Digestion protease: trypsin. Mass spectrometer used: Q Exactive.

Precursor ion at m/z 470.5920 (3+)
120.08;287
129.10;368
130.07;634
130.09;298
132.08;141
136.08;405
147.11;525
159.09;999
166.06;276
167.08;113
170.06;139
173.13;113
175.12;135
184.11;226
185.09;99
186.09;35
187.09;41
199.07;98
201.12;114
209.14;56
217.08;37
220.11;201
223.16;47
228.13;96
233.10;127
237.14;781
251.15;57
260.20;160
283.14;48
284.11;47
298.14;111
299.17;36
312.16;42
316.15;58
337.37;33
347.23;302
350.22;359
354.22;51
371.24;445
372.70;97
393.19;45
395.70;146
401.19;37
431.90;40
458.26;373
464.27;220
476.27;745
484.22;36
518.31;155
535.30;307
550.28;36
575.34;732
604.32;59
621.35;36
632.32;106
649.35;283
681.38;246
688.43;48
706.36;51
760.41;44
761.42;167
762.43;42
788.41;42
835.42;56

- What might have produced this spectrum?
  - VHINANWVESIK	near certain

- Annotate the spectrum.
  129.10 [y(1)-H2O] | 130.09 [y(1)-NH3] | 147.11 [y(1)] | 159.09 [immonium W] | 173.13 [internal SI-CO] | 186.09 [internal NA] | 199.07 [internal ES-H2O] | 201.12 [internal SI] | 209.14 [a(2)] | 217.08 [internal ES] | 223.16 [internal HI-CO] | 228.13 [internal IN] | 237.14 [b(2)] | 251.15 [internal HI] | 260.20 [y(2)] | 298.14 [internal VES-H2O] | 299.17 [internal INA] | 316.15 [internal VES] | 347.23 [y(3)] | 350.22 [b(3)] | 372.70 [y(6)-NH3++] | 458.26 [y(4)-H2O] | 464.27 [b(4)] | 476.27 [y(4)] | 535.30 [b(5)] | 575.34 [y(5)] | 621.35 [a(6)] | 632.32 [b(6)-NH3] | 649.35 [b(6)] | 761.42 [y(6)] | 835.42 [b(7)]